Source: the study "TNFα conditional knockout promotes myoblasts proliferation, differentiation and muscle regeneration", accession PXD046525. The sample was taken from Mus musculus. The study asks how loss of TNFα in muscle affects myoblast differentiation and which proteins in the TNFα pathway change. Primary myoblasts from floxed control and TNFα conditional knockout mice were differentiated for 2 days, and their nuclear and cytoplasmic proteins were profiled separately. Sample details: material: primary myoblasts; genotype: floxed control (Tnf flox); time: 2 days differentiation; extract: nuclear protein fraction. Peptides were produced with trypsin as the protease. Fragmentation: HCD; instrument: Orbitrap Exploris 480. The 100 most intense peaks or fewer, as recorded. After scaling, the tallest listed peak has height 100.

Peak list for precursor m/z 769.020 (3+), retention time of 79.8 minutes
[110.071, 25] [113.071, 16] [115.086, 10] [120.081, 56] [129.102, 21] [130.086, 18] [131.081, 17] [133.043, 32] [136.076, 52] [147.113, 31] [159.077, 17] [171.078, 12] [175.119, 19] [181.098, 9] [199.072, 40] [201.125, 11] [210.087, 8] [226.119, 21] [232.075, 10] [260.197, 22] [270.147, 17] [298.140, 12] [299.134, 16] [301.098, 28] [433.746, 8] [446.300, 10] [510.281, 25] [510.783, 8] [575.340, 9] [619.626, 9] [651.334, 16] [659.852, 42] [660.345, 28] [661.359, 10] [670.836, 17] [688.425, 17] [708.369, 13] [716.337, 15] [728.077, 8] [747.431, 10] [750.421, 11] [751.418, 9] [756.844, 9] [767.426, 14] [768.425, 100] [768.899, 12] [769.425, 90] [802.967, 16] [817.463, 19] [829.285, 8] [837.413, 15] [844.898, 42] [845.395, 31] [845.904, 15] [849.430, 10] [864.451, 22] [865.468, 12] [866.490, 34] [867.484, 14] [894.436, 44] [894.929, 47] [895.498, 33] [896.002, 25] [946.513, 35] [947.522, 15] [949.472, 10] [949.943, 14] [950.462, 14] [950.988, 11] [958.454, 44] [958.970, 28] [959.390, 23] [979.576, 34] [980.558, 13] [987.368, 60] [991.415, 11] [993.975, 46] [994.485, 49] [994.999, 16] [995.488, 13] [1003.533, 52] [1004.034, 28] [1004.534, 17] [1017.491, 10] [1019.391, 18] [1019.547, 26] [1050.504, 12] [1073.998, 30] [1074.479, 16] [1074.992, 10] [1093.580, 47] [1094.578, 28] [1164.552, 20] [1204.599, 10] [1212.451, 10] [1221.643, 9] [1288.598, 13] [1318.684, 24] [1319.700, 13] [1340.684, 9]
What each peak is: -
Best match: unknown
Neutral mass: 2304.038 Da